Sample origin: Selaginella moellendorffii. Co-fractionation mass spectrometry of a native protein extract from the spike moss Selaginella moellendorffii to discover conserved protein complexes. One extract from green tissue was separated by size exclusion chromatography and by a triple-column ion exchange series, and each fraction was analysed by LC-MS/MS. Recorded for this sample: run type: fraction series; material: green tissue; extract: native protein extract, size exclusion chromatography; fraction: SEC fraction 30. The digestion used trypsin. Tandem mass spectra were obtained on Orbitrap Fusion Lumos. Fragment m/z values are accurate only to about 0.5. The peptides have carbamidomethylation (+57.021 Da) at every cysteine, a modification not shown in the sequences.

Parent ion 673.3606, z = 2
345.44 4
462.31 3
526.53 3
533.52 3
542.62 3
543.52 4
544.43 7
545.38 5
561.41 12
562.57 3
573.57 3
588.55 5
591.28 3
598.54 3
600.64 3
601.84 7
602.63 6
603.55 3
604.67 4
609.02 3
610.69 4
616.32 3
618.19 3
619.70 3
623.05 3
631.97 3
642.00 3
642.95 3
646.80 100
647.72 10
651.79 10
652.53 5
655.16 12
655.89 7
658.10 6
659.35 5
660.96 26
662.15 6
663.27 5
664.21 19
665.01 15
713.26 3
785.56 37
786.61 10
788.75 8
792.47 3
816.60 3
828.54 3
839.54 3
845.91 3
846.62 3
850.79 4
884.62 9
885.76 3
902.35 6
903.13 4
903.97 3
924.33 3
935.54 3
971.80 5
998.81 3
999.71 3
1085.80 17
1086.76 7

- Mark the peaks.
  {"345.44": "y3", "573.57": "y5", "785.56": "y7", "884.62": "y8", "1085.80": "y10", "462.31": "b4", "561.41": "b5", "652.53": "y6-H2O", "544.43": "b5-NH3", "664.21": "p-H2O^2+", "562.57": "b5 M+1", "786.61": "y7 M+1", "885.76": "y8 M+1", "1086.76": "y10 M+1"}

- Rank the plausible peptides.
  FLSNVDPIDVAR - very high, 99%

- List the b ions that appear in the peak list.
  b4 and b5.

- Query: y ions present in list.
  y3, y5, y7, y8 and y10.